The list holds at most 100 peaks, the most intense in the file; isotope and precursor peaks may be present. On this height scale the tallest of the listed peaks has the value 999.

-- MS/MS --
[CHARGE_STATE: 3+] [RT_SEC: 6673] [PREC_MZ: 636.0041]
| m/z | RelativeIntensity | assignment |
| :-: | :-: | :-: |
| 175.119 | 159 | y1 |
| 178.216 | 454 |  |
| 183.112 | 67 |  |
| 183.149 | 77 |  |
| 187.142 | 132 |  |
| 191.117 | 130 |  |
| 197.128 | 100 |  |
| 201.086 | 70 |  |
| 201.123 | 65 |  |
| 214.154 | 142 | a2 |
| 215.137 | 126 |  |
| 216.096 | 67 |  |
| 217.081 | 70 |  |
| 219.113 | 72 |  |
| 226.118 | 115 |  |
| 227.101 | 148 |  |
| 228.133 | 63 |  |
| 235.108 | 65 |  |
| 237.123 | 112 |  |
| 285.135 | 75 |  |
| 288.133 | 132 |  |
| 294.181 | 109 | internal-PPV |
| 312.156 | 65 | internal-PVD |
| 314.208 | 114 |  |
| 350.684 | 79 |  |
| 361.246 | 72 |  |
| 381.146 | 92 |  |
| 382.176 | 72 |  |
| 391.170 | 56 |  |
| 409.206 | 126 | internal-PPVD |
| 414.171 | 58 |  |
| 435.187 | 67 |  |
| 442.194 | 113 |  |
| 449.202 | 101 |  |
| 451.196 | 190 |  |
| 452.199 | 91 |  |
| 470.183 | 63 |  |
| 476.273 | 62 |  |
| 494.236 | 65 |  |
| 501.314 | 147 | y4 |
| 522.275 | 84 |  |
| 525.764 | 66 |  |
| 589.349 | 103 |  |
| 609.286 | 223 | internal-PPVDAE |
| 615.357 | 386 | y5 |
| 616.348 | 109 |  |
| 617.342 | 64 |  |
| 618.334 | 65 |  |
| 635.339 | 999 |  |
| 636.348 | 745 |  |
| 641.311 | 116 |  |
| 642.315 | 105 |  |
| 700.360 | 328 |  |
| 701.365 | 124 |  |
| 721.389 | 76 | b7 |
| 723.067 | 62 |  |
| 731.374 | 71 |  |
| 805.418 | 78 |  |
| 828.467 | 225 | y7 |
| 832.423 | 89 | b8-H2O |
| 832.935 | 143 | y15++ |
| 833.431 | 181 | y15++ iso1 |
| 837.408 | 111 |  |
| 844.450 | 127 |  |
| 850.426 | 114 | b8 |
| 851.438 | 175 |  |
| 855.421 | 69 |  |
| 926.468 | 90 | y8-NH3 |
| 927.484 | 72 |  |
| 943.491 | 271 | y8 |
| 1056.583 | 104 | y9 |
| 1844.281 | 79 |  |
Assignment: QLPPVDAELDNVNNVLR
Probability: 0.99
Chemical formula: C82H136N24O28; Intensity explained: 27%; Backbone bonds with an ion: 8 of 16; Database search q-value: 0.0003; Species: Homo sapiens; Observed mass: 1904.990 Da; Stretches of unproven order: Q1-L2, P3-A7, N11-V12, N14-L16

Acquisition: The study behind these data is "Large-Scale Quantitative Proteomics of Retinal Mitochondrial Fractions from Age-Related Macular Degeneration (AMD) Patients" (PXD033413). Source organism: Homo sapiens. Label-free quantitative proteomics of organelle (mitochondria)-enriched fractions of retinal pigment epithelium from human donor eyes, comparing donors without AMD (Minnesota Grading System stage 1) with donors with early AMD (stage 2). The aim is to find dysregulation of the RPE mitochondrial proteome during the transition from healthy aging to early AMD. Sample conditions: material: retinal pigment epithelium, organelle-enriched fraction; clinical group: early AMD (Minnesota Grading System stage 2). Proteolysis: trypsin. The data come from Orbitrap Fusion Lumos.